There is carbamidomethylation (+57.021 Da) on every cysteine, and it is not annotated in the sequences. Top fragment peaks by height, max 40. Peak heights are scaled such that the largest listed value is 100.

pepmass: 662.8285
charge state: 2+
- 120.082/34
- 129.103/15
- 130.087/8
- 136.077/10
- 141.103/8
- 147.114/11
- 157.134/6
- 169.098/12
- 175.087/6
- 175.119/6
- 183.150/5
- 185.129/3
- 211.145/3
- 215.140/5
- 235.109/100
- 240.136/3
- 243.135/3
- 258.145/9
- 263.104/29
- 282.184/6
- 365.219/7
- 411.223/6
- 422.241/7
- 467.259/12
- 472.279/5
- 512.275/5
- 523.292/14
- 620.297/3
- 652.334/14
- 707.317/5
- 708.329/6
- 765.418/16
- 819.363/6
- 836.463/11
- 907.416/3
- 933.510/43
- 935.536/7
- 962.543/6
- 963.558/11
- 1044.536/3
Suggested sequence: DFEPAIETFQK (99%)
Molecular formula: C61H89N13O20
Matched intensity: 81%
Cleavages seen: 8 of 10
Precursor neutral mass: 1323.642 Da
Fragment matches: 120.08 (immonium F) | 129.10 (y1-18) | 130.09 (y1-17) | 141.10 (internal PA-28) | 147.11 (y1) | 157.13 (internal AI-28) | 169.10 (internal PA) | 185.13 (internal AI) | 215.14 (internal IE-28) | 235.11 (a2) | 243.14 (internal IE) | 258.15 (y2-17) | 263.10 (b2) | 282.18 (internal PAI) | 411.22 (internal EPAI) | 422.24 (y3) | 467.26 (y8^2+) | 512.28 (internal PAIET) | 523.29 (y4) | 652.33 (y5) | 765.42 (y6) | 836.46 (y7) | 933.51 (y8) | 1044.54 (y9-18)

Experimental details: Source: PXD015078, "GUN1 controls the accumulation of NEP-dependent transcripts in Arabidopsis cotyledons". Origin (species): Arabidopsis thaliana. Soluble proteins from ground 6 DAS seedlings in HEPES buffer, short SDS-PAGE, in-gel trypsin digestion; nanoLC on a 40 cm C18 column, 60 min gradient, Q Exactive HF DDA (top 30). Sample details: strain: Col-0; genotype: wild type; material: seedlings (cotyledons); treatment: lincomycin; time: 6 days after sowing; extract: soluble protein fraction. enzyme=trypsin.